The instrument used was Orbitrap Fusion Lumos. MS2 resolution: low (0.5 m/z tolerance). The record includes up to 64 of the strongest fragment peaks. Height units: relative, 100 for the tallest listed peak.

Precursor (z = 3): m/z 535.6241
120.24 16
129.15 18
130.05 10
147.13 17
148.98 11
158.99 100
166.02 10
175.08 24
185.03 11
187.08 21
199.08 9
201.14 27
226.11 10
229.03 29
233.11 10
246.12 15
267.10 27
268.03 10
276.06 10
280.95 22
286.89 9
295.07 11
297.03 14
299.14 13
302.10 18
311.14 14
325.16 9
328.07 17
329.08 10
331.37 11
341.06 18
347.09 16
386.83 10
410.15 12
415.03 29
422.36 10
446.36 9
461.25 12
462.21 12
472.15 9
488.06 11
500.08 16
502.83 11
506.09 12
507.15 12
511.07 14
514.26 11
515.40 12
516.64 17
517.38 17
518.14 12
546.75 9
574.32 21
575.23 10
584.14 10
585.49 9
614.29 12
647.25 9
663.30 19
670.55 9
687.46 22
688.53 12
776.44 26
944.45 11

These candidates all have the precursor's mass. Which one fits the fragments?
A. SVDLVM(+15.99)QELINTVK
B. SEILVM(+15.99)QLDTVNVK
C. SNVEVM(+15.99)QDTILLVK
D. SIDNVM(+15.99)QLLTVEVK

A
Matched b and y ions stand at 12 for A, 3 for B, 4 for C and 5 for D.

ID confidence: very strong, 99%
Assignments:
| m/z | ion |
|---|---|
| 147.13 | y1 |
| 158.99 | a2 |
| 187.08 | b2 |
| 246.12 | y2 |
| 302.10 | b3 |
| 347.09 | y3 |
| 461.25 | y4 |
| 514.26 | b5 |
| 546.75 | y9++ |
| 574.32 | y5 |
| 575.23 | y5 isotope |
| 687.46 | y6 |
| 688.53 | y6 isotope |
| 944.45 | y8 |